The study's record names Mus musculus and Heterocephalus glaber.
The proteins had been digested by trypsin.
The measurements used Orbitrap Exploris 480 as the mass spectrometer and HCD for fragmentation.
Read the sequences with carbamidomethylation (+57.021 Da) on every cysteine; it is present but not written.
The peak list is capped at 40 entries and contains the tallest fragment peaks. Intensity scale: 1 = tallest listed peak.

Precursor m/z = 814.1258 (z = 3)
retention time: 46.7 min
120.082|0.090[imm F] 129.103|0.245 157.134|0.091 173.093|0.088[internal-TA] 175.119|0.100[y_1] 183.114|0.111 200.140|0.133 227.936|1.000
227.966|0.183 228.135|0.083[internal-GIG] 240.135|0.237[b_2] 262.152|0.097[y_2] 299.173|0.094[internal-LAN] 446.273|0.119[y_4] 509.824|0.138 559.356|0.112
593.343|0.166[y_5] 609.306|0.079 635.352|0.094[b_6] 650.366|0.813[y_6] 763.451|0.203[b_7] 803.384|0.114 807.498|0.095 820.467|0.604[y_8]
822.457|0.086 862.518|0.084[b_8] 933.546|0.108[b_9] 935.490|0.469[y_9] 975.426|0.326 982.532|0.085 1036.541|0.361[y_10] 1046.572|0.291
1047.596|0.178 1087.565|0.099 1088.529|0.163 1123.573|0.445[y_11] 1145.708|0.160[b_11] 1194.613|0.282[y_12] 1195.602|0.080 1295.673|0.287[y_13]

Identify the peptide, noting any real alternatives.
(pyro)-QKPLANKVALVTASTDGIGFAISR (confidence 99%)

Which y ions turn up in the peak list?
y1, y2, y4, y5, y6, y8, y9, y10, y11, y12 and y13.

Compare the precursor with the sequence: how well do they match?
The calculated m/z comes out at 814.1235, for an error of +2.9 ppm.

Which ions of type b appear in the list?
b2, b6, b7, b8, b9 and b11.

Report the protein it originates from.
Dehydrogenase/reductase SDR family member 4 (LOC101708169, A0AAX6RNX4, Heterocephalus glaber), residues 28 to 51 (not unique: other genes encoding it, 1).